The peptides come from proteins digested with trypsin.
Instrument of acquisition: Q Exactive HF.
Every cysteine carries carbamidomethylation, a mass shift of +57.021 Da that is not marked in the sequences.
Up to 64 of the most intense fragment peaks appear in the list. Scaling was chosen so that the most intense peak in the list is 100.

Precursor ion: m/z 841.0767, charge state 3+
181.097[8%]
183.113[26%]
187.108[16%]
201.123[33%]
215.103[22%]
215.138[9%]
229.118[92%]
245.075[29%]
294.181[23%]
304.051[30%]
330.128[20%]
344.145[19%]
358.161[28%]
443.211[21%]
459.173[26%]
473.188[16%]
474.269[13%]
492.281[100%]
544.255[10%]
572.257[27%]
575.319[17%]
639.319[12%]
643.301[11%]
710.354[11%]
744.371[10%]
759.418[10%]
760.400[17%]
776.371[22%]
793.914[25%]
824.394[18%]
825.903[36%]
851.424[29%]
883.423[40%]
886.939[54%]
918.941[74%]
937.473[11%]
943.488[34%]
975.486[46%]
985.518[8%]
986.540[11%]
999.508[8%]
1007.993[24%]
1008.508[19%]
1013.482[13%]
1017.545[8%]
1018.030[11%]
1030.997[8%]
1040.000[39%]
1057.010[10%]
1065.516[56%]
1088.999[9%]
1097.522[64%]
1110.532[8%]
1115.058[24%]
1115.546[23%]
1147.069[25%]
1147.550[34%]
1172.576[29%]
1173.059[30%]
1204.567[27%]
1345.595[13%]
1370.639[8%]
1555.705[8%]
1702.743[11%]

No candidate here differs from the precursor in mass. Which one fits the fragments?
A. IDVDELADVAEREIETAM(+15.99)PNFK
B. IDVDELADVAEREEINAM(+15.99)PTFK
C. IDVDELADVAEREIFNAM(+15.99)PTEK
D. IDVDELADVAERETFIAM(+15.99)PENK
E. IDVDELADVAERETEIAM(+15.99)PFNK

B fits best.

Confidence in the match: 99%
Ion assignments:
mz,ion
294.181,y2
492.281,y4
639.319,y5
710.354,y6
824.394,y7
937.473,y8
776.371,y13 2+
825.903,y14 2+
883.423,y15 2+
918.941,y16 2+
975.486,y17 2+
1040.000,y18 2+
1097.522,y19 2+
1147.069,y20 2+
1204.567,y21 2+
229.118,b2
443.211,b4
572.257,b5
474.269,y4-H2O
575.319,y5-CH4SO
760.400,y7-CH4SO
793.914,y14-CH4SO 2+
851.424,y15-CH4SO 2+
886.939,y16-CH4SO 2+
943.488,y17-CH4SO 2+
1030.997,y18-H2O 2+
1065.516,y19-CH4SO 2+
1088.999,y19-NH3 2+
1115.058,y20-CH4SO 2+
201.123,a2
187.108,internal DV-CO
215.103,internal DV
245.075,internal DE
330.128,internal DVD
344.145,internal VDE
358.161,internal DEL
459.173,internal DVDE